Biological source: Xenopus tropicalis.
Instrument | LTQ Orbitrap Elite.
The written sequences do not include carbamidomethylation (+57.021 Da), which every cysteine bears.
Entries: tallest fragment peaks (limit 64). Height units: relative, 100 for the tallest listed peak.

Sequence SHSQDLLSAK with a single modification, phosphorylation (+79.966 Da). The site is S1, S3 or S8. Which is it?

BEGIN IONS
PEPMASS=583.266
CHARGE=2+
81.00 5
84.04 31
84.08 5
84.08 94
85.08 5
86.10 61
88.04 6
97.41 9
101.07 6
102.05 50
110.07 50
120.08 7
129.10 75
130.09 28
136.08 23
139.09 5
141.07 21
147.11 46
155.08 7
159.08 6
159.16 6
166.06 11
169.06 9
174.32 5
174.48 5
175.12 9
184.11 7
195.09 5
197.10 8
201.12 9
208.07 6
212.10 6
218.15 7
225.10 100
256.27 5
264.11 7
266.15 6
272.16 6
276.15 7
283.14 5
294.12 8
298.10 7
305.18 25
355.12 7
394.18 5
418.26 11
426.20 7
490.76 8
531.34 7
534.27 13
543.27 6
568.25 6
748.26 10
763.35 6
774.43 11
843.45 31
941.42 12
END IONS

Judged by b2 at 225.10 and y8 at 941.42, the fit is to S3 and not to S1. y3 at 305.18, y4 at 418.26 and y7 at 774.43 can be matched with the modification on S3, but not with it on S8. The site is S3, that is, SHS(+79.97)QDLLSAK.

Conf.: 99%
Peak annotations:
imm Q-NH3 84.04
imm K-NH3 84.08
imm L/I 86.10
imm D 88.04
imm Q 101.07
imm H 110.07
y1-H2O 129.10
y1-NH3 130.09
internal SA-H2O 141.07
y1 147.11
internal SA 159.08
a2 197.10
y2-NH3 201.12
y2 218.15
b2 225.10
b3-H3PO4 294.12
y3 305.18
y4 418.26
y9-H3PO4²⁺ 490.76
y5 531.34
p-H3PO4²⁺ 534.27
b6 748.26
b7-H3PO4 763.35
y7 774.43
y8-H3PO4 843.45
y8 941.42